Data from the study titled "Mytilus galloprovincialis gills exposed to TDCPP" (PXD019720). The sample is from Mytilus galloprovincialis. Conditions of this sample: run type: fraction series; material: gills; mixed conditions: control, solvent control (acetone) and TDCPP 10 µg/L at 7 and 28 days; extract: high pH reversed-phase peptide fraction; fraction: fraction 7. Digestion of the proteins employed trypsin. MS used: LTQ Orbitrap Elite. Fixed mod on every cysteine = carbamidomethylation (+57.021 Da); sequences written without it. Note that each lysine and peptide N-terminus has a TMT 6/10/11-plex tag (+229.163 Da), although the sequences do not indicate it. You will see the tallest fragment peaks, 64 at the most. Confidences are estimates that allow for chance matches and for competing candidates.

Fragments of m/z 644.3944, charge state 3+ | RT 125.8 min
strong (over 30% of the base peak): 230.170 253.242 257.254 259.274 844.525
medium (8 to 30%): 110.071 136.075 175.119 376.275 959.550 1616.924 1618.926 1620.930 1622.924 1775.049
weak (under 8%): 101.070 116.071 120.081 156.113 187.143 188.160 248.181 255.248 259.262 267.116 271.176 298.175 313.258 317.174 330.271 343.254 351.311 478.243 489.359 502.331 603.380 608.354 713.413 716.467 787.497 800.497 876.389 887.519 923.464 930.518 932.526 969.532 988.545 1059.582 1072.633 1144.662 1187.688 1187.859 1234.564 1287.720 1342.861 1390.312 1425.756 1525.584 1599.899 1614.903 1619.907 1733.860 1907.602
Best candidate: GKTNIDGALTTIIR
Reliability: almost certain
Mods: only the fixed ones; Theoretical neutral mass: 1930.1617 Da; Cleavages seen: 9 of 13; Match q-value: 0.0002; From protein: Nuclear pore complex protein Nup210 (MGAL_10B008439, A0A8B6F7I0); Residues: 350-363; Neutral mass: 1930.161 Da
Labelled peaks:
844.525: y8
230.170: whole tag
175.119: y1
959.550: y9
1287.720: y12
271.176: y2-NH3
608.354: b8^2+
1072.633: y10
1144.662: b7
787.497: y7
603.380: y5
716.467: y6
502.331: y4